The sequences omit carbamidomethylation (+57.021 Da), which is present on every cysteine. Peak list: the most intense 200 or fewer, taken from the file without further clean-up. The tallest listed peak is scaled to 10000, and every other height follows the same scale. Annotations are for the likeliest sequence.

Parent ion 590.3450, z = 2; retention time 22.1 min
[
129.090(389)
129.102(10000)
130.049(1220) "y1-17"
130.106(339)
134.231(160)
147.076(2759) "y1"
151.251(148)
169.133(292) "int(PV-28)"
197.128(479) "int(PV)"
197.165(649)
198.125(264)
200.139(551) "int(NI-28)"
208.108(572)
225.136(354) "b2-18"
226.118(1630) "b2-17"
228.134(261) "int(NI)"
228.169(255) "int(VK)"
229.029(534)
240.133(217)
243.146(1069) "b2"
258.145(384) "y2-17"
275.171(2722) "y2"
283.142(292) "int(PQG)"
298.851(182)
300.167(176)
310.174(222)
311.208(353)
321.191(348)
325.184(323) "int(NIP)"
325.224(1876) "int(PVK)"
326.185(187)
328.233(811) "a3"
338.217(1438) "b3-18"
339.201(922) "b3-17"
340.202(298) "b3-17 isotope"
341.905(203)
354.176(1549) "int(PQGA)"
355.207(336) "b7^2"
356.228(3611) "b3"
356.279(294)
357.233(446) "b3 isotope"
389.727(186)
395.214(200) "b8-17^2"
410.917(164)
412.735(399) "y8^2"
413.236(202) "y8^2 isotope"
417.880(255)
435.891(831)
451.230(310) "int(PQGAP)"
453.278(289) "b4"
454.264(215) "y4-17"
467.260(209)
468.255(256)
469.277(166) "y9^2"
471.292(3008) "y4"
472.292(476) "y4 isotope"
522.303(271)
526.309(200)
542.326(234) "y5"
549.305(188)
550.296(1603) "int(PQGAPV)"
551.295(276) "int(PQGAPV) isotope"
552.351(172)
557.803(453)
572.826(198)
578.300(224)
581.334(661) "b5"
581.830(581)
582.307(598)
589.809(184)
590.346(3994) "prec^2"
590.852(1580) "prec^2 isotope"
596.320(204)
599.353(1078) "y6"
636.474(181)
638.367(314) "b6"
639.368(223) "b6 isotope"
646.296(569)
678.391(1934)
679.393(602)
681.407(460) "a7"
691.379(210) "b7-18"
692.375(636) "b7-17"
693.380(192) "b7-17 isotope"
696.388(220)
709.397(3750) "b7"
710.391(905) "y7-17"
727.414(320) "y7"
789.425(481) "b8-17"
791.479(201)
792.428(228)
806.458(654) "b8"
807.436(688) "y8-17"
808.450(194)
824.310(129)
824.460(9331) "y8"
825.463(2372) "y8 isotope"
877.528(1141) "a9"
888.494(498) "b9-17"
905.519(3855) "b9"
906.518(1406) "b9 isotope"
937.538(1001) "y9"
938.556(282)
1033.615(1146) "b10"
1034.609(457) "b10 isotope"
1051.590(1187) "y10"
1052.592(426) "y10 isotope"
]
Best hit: KNIPQGAPVKQ (firm)
Theoretical neutral mass: 1178.6772 Da
Backbone bonds with an ion: 10 of 10
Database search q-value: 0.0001
Protein match: NAD(P) transhydrogenase, mitochondrial (NNT, Q13423)
Position in protein: 442-452
Species: Homo sapiens
Measured neutral mass: 1178.675 Da
Order not shown by the fragments: none

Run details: The origin of the sample is Homo sapiens. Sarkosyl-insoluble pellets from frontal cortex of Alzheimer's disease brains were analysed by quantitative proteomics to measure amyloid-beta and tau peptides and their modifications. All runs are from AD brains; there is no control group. Conditions of this sample: material: frontal cortex; clinical group: Alzheimer's disease. The digesting enzyme was Lys-N. Recorded with HCD fragmentation (instrument: Orbitrap Eclipse).